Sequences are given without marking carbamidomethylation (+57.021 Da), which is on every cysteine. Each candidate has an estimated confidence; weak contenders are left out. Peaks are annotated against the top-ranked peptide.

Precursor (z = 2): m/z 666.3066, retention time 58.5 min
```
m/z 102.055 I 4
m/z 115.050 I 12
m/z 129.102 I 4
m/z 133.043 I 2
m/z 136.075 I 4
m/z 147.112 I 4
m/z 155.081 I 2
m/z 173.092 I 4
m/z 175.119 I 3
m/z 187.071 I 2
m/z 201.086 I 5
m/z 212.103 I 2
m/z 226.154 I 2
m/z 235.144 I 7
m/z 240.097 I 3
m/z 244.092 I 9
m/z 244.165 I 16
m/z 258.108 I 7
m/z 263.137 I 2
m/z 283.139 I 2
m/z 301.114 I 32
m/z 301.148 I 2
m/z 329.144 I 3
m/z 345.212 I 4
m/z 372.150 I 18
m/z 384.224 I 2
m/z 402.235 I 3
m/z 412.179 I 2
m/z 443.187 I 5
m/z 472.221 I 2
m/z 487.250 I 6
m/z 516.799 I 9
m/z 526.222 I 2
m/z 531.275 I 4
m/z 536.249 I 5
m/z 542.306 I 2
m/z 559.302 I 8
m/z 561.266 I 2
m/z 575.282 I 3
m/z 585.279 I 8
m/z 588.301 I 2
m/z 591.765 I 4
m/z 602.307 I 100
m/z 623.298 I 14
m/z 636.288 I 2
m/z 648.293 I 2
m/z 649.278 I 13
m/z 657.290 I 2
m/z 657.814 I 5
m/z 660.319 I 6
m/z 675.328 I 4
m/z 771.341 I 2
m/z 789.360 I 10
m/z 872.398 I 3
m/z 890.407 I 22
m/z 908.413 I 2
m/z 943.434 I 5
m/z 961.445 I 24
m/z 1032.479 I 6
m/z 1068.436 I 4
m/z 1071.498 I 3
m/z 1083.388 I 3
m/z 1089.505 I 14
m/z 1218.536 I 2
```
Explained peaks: 147.112 is y1; 244.165 is y2; 345.212 is y3; 402.235 is y4; 531.275 is y5; 660.319 is y6; 789.360 is y7; 890.407 is y8; 961.445 is y9; 1032.479 is y10; 1089.505 is y11; 1218.536 is y12; 129.102 is y1-18; 226.154 is y2-18; 384.224 is y4-18; 872.398 is y8-18; 943.434 is y9-18; 472.221 is y9-18(2+); 1071.498 is y11-18; 536.249 is y11-18(2+); 657.290 is precursor-18(2+); 240.097 is int(EGA-18); 258.108 is int(EGA); 301.148 is int(GAAT); 329.144 is int(EGAA); 102.055 is imm E
First choice: [+42.0106]-AEGAATEEEGTPK
Confidence in the match: fairly high
Also possible: none
Molecular formula: C54H86N14O25; Intensity explained: 35%; Taxon: Homo sapiens

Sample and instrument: The analysed material came from Homo sapiens. Experimental condition: material: cell line; strain: 59M. The enzyme used for digestion was trypsin. Note that fragmentation was by HCD.